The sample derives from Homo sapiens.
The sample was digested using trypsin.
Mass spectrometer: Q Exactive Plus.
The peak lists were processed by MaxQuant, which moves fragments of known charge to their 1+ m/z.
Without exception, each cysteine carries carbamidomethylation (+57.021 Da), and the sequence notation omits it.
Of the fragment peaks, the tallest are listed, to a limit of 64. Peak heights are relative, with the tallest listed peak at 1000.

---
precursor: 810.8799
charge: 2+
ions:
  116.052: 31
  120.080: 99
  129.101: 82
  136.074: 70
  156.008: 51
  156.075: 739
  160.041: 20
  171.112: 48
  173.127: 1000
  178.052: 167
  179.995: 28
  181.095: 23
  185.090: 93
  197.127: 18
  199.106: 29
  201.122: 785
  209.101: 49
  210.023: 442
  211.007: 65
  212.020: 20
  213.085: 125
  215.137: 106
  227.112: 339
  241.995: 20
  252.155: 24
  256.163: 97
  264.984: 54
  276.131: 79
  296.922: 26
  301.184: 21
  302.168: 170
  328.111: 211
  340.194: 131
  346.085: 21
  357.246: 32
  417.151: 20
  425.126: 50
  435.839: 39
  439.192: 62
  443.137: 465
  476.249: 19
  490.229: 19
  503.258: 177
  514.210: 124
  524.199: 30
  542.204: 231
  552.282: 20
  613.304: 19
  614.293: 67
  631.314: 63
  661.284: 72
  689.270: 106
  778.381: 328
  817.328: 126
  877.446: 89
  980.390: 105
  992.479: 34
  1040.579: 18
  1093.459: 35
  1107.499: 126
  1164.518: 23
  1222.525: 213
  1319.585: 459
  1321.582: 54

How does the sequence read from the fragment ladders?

Precursor: m/z 810.8799; charge: 2+; neutral mass: 1619.745 Da.

From the C-terminus, the y series, with water plus one proton (19.018) as its origin:
y1 156.075: +137.057 = H
y2 227.112: +71.037 = A
y3 340.194: +113.082 = L/I
y4 503.258: +163.064 = Y
y5 631.314: +128.056 = Q
y6 778.381: +147.067 = F
y7 877.446: +99.065 = V
y8 992.479: +115.033 = D
y9 1107.499: +115.020 = D
y10 1222.525: +115.026 = D
y11 1319.585: +97.060 = P
From the last y ion up to MH+: 301.17 = a gap of unknown composition

Take a proton (1.007) as the start and read the b series from the N-terminus:
b2 201.122: +200.115 = maybe L/I + S, or T + V; order not shown
b3 302.168: +101.046 = T

Together the steps give <gap 200.115>TPDDDVFQYLAH, with each open stretch written as its mass. Any L could be I.

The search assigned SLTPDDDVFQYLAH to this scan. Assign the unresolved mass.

The gap of 200.115 is SL, calculated 200.116.
Whole peptide: calculated 1619.747 Da, measured 1619.745.

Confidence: 99%
Annotated peaks:
Imm-F	120.08
Imm-Y	136.07
y1	156.08
internal TP-CO	171.11
a2	173.13
internal TP-H2O	181.10
internal PD-CO	185.09
internal LT-H2O	197.13
internal TP	199.11
b2	201.12
y2-H2O	209.10
internal PD	213.09
internal LT	215.14
y2	227.11
internal FQ	276.13
b3	302.17
internal PDD	328.11
y3	340.19
internal DDD	346.09
internal FQY	439.19
internal PDDD	443.14
internal QYLA	476.25
internal DVFQ	490.23
y4	503.26
internal PDDDV	542.20
y5-NH3	614.29
y5	631.31
internal PDDDVF	689.27
y6	778.38
y7	877.45
y8	992.48
y9	1107.50
y10	1222.53
y11	1319.59